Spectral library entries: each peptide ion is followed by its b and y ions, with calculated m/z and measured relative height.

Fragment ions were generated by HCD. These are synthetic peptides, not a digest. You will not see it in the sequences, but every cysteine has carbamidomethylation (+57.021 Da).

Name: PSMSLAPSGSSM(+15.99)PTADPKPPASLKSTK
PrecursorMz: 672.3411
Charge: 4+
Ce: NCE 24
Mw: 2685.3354
mz_array: [147.113,185.092,316.133,403.165,464.777,513.291,516.249,562.303,577.351,587.286,591.313,634.864,668.342,670.383,700.693,720.906,724.372,769.433,828.392,842.951,886.467,915.424,928.546,1002.009,1050.536,1149.491,1153.694]
intensity_array: [0.02,0.04,0.01,0.02,0.11,0.32,0.05,0.05,0.33,0.24,0.03,0.02,0.36,0.05,0.20,0.03,0.06,1.00,0.04,0.05,0.03,0.04,0.06,0.02,0.02,0.05,0.04]
assignment: ["y1","b2","b3","b4","y9^2","y15^3","b5","y16^3","y11^2","b6","y17^3","y12^2","y20^3","y13^2","y21^3","y14^2","y22^3","y15^2","b9","y16^2","y17^2","b10","y9","y20^2","y21^2","b12","y11"]

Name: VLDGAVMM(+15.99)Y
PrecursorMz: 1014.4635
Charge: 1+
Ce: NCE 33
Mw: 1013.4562
mz_array: [213.160,328.187,329.117,385.208,456.245,460.157,555.314,686.354]
intensity_array: [0.13,0.16,1.00,0.08,0.79,0.79,0.40,0.16]
assignment: ["b2","b3","y2","b4","b5","y3","b6","b7"]

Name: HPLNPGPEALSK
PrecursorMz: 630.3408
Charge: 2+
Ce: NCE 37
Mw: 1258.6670
mz_array: [147.113,234.145,235.119,308.664,347.229,348.203,357.190,399.721,418.266,421.711,456.743,457.230,462.246,559.299,561.811,616.320,644.361,701.383,798.436,842.416,912.479,913.453,1025.563,1026.537,1113.569,1122.615]
intensity_array: [0.23,0.61,1.00,0.07,0.12,0.06,0.03,0.07,0.16,0.07,0.01,0.03,0.23,0.02,0.02,0.21,0.18,0.15,0.84,0.10,0.21,0.20,0.12,0.07,0.03,0.13]
assignment: ["y1","y2","b2","b6^2","y3","b3","b7^2","y8^2","y4","b8^2","y9^2","b9^2","b4","b5","y11^2","b6","y6","y7","y8","b8","y9","b9","y10","b10","b11","y11"]

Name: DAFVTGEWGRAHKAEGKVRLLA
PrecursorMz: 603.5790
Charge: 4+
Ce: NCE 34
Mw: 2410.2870
mz_array: [187.071,203.139,334.140,378.758,433.208,443.279,472.324,478.798,502.639,534.256,542.846,564.665,571.393,607.680,611.375,626.687,646.893,660.369,693.392,699.488,742.415,753.455,756.509,846.494,885.552,911.016,939.526,956.589,990.050,1039.584,1084.684]
intensity_array: [0.26,0.01,0.23,0.02,0.03,0.01,0.01,0.04,0.01,0.02,0.10,0.06,0.04,0.03,0.02,0.25,0.01,1.00,0.44,0.02,0.18,0.08,0.10,0.10,0.08,0.02,0.11,0.12,0.16,0.01,0.01]
assignment: ["b2","y2","b3","y7^2","b4","y8^2","y4","y9^2","y14^3","b5","y10^2","y15^3","y5","y16^3","y11^2","y17^3","y12^2","y18^3","y19^3","y6","y20^3","y14^2","y7","y15^2","y8","y16^2","y17^2","y9","y18^2","y19^2","y10"]

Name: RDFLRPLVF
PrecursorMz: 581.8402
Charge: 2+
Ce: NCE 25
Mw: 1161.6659
mz_array: [166.086,265.155,272.135,344.698,449.767,475.292,499.301,688.389,744.477,891.545,1006.572]
intensity_array: [0.21,0.10,0.36,0.23,0.09,0.25,1.00,0.31,0.07,0.48,0.22]
assignment: ["y1","y2","b2","b5^2","b7^2","y4","b8^2","b5","y6","y7","y8"]